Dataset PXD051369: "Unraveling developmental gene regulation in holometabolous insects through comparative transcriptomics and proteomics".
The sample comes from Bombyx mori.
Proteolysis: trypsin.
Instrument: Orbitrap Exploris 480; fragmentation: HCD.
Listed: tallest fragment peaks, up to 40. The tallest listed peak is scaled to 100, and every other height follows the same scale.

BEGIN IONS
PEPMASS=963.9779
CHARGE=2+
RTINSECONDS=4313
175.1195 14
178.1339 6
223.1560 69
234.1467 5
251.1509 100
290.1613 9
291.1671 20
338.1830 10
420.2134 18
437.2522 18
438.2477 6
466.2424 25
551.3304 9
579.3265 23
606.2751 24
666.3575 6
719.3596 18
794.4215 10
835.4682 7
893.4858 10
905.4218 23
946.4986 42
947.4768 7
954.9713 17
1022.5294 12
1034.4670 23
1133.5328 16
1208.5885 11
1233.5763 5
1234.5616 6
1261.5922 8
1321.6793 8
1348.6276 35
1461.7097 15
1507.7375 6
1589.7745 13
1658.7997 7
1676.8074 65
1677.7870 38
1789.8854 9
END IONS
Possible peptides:
* HLSGAISQVEGELGEEGSK (confidence 99%)
Formula: C80H131N23O32
Theoretical neutral mass: 1925.9330 Da
Error: +4.3 ppm
Matched intensity: 80%
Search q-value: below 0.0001
Protein's organism: Bombyx mori
Observed mass: 1925.941 Da
Order taken from the database: G4-A5, G11-E12, G14-E15, S18-K19
Peak assignments: 223.1560 is a2, 234.1467 is y2, 251.1509 is b2, 291.1671 is y3, 338.1830 is b3, 420.2134 is y4, 438.2477 is a5, 466.2424 is b5, 551.3304 is a6, 579.3265 is b6, 606.2751 is y6, 666.3575 is b7, 719.3596 is y7, 794.4215 is b8, 893.4858 is b9, 905.4218 is y9, 954.9713 is prec-H2O++, 1022.5294 is b10, 1034.4670 is y10, 1133.5328 is y11, 1208.5885 is b12, 1261.5922 is y12, 1321.6793 is b13, 1348.6276 is y13, 1461.7097 is y14, 1507.7375 is b15, 1589.7745 is y16, 1658.7997 is y17-H2O, 1676.8074 is y17, 1789.8854 is y18